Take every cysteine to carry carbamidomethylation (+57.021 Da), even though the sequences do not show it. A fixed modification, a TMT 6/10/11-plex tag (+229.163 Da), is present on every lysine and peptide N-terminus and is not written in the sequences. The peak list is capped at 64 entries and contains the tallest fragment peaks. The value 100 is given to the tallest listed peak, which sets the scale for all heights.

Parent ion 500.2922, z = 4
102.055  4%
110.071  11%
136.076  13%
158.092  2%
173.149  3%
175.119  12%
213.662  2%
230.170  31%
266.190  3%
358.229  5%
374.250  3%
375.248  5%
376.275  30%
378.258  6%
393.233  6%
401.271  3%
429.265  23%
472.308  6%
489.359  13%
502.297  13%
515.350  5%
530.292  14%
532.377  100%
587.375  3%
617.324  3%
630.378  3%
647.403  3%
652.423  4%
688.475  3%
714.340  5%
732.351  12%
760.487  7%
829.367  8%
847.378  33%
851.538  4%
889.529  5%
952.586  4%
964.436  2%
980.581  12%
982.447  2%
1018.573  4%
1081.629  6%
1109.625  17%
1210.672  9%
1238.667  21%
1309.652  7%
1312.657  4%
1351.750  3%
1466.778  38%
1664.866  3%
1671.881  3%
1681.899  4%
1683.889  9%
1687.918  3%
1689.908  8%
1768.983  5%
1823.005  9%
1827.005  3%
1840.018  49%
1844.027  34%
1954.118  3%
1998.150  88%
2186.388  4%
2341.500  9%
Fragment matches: 102.055 is Imm-E; 136.076 is Imm-Y; 158.092 is y1-NH3; 175.119 is y1; 230.170 is intact tag; 515.350 is y2-NH3; 532.377 is y2; 630.378 is y3-NH3; 647.403 is y3; 688.475 is b2; 760.487 is y4; 851.538 is b3; 889.529 is y5; 952.586 is a4; 980.581 is b4; 1018.573 is y6; 1081.629 is a5; 1109.625 is b5; 1210.672 is a6; 1238.667 is b6; 1351.750 is b7; 1466.778 is b8; 1998.150 is precursor
Peptide: TKYEEEIN(+0.98)KR - 0.99
Mods: deamidation on N8 | Chemical formula: C80[13C]12H151N18[15N]3O27 | Calculated monoisotopic mass: 1997.1402 Da | Error: -0.2 ppm | Intensity explained: 51% | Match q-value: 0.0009 | From protein: Keratin, type II cytoskeletal 4 (KRT4, P19013) | Protein's organism: Homo sapiens | Stretches of unproven order: T1-K2

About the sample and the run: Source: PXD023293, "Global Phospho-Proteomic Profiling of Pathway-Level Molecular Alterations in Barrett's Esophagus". Organism(s): Homo sapiens. Conditions of this sample: material: esophageal biopsy; multiplexed: Barrett's esophagus, paired adjacent normal and non-Barrett's control biopsies. The protease here was trypsin. These spectra were measured on Q Exactive HF-X. Fragment peaks have been charge-reduced to 1+ wherever their charge could be determined.